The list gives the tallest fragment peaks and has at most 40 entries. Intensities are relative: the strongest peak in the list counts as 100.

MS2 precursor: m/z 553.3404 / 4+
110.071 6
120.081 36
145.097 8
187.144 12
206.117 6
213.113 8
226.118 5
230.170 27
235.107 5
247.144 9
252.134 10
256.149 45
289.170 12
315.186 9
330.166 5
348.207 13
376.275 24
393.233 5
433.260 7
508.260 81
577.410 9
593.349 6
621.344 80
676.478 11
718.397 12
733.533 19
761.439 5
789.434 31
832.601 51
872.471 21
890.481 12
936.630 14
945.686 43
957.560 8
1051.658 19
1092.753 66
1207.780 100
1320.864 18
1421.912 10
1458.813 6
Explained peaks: 1207.78 is y6, 508.26 is b2, 621.34 is b3, 1092.75 is y5, 832.60 is y3, 945.69 is y4, 120.08 is imm. F, 789.43 is b5, 230.17 is tag ion, 376.28 is y1, 872.47 is b6-18, 733.53 is y2, 1320.86 is y7, 890.48 is b6, 718.40 is b4, 1421.91 is y8, 593.35 is a3, 330.17 is internal-TID, 393.23 is b1, 761.44 is a5
Ranked matches:
- [+229.1629]-YDLPATIDFIVK[+229.1629]K[+229.1629], probability 99%
Modifications: a TMT 6/10/11-plex tag on the N-terminus, a TMT 6/10/11-plex tag on K12 and a TMT 6/10/11-plex tag on K13 | Formula: C97[13C]12H175N18[15N]3O26 | Theoretical neutral mass: 2209.3331 Da | Matched intensity: 75% | Cleavages seen: 12 of 12 | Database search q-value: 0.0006 | Protein match: Gastric triacylglycerol lipase (LIPF, P07098) | Organism: Homo sapiens | Order not fixed by the main ion series: none

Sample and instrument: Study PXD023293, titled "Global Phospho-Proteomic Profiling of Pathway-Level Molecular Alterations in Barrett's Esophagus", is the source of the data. The sample derives from Homo sapiens. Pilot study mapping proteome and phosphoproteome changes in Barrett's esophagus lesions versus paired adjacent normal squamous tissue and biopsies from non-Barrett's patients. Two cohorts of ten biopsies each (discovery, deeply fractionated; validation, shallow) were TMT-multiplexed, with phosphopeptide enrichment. Recorded for this sample: material: esophageal biopsy; multiplexed: Barrett's esophagus, paired adjacent normal and non-Barrett's control biopsies. The protease here was trypsin. Source instrument: Q Exactive HF-X. Charge deconvolution was applied to those fragments whose charge was readable.